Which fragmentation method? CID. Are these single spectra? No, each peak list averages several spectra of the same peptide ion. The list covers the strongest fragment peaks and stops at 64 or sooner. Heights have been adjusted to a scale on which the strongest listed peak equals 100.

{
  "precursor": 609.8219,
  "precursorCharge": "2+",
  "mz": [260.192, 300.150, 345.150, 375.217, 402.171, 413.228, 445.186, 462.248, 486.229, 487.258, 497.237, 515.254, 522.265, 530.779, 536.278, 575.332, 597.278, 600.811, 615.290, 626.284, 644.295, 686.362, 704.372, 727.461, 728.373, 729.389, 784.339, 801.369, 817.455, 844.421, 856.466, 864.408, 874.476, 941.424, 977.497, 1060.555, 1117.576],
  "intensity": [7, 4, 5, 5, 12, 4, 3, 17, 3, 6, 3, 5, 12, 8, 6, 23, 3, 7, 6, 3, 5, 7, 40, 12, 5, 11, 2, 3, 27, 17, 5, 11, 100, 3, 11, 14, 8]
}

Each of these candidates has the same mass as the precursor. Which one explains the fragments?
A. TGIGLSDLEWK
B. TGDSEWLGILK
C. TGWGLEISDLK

C.

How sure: confident
Annotation: 260.192 y2; 300.150 internal-GLE; 345.150 b3; 375.217 y3; 402.171 b4; 413.228 internal-GLEI; 445.186 internal-EISD; 462.248 y4; 486.229 internal-WGLE; 487.258 a5; 497.237 b5-H2O; 515.254 b5; 522.265 y9-NH3++; 530.779 y9++; 575.332 y5; 600.811 p-H2O++; 626.284 b6-H2O; 644.295 b6; 686.362 y6-H2O; 704.372 y6; 817.455 y7; 856.466 y8-H2O; 874.476 y8; 941.424 b9-H2O; 1060.555 y9; 1117.576 y10